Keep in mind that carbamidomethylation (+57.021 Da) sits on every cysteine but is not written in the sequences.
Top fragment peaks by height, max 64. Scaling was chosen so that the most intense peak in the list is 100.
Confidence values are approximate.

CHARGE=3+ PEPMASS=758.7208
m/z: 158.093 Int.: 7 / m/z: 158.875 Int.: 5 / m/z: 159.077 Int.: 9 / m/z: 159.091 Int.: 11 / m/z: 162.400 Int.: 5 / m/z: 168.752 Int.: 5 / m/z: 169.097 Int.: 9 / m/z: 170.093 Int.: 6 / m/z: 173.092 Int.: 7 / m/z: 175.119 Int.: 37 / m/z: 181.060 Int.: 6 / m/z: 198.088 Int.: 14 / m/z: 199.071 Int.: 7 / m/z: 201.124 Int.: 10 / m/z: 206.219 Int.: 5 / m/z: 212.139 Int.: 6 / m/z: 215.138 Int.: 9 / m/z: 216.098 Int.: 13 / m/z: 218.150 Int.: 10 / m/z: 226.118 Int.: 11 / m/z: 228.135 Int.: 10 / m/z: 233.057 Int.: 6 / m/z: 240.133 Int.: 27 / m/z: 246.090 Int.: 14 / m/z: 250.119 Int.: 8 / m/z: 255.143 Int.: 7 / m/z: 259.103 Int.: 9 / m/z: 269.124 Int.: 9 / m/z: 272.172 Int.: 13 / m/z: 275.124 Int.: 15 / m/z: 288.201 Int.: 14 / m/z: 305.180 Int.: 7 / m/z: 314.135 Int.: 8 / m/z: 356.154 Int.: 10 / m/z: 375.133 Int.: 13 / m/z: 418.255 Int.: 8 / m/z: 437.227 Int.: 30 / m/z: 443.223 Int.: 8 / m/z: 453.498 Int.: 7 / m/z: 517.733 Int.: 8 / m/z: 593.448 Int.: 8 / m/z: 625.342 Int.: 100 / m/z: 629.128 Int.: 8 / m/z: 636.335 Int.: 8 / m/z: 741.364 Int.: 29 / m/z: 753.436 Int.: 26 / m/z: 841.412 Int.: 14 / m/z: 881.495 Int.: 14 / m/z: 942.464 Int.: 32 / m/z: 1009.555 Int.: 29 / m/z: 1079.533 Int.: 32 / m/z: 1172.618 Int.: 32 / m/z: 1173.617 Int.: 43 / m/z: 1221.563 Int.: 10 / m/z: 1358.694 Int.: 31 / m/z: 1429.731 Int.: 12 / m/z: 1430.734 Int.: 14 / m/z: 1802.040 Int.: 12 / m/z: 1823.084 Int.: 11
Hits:
  (ac)-SQSVSSNLAWYQQKPGQAPR	90%
Modifications: acetylation on the N-terminus
Formula: C99H152N30O32
Calculated monoisotopic mass: 2273.1189 Da
Precursor mass error: +9.5 ppm
Bond coverage: 9 of 19
Measured neutral mass: 2273.141 Da
Peak identities:
- 158.093: y1-17
- 159.091: immonium W
- 175.119: y1
- 255.143: y2-17
- 272.172: y2
- 625.342: y6
- 753.436: y7
- 881.495: y8
- 1009.555: y9
- 1172.618: y10
- 1173.617: y10 13C
- 1358.694: y11
- 1429.731: y12
- 1430.734: y12 13C

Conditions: Species sampled: Homo sapiens. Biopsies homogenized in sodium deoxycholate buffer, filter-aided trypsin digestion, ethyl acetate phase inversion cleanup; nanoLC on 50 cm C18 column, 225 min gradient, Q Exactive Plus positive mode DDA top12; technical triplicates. Experimental condition: material: colon mucosa biopsy; clinical group: rheumatoid arthritis, gastrointestinal healthy; method: label-free LC-MS/MS, Q Exactive Plus, positive DDA. MS/MS fragmentation: HCD.